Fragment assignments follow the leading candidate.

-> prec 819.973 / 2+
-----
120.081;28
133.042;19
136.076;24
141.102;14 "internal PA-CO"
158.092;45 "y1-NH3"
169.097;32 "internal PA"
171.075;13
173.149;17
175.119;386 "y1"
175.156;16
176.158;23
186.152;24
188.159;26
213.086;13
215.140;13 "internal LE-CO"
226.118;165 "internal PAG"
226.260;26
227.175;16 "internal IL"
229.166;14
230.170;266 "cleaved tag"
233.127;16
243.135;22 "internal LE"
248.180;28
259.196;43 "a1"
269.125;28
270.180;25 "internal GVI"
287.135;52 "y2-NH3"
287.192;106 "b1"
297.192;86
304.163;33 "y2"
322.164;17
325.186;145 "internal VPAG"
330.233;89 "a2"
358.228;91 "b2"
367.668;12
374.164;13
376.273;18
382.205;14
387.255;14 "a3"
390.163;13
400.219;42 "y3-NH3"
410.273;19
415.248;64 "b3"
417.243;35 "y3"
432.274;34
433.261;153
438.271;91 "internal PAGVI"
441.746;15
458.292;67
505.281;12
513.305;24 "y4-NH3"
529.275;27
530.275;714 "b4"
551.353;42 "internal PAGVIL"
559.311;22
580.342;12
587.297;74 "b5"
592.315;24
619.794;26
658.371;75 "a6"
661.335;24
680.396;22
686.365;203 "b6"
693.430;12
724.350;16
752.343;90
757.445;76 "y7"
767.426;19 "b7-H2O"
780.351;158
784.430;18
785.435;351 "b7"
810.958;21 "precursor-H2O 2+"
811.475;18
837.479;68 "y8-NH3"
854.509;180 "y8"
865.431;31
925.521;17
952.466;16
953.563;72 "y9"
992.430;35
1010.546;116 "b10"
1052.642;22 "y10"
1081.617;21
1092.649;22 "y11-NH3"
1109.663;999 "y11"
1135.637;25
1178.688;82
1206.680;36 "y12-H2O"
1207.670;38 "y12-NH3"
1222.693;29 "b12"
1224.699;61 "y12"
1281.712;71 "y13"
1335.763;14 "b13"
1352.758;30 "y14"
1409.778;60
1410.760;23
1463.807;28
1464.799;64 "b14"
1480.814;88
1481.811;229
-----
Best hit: (tmt)-GAGN(deam)GVVPAGVILER, probability 0.99
Modified residues: a TMT 6/10/11-plex tag on the N-terminus and deamidation on N4
Elemental formula: C69[13C]4H124N19[15N]O22
Bond coverage: 12 of 14
From protein: Mediator of DNA damage checkpoint protein 1 (MDC1, Q14676)

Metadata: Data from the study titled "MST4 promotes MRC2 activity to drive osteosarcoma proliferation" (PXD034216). Species of origin: Homo sapiens. The sample: strain: SaOS-2; material: osteosarcoma cells; tmt mix: MST4 overexpression and empty vector control, three replicates each. The digestion used trypsin. The instrument was Orbitrap Fusion, and the fragmentation method was HCD.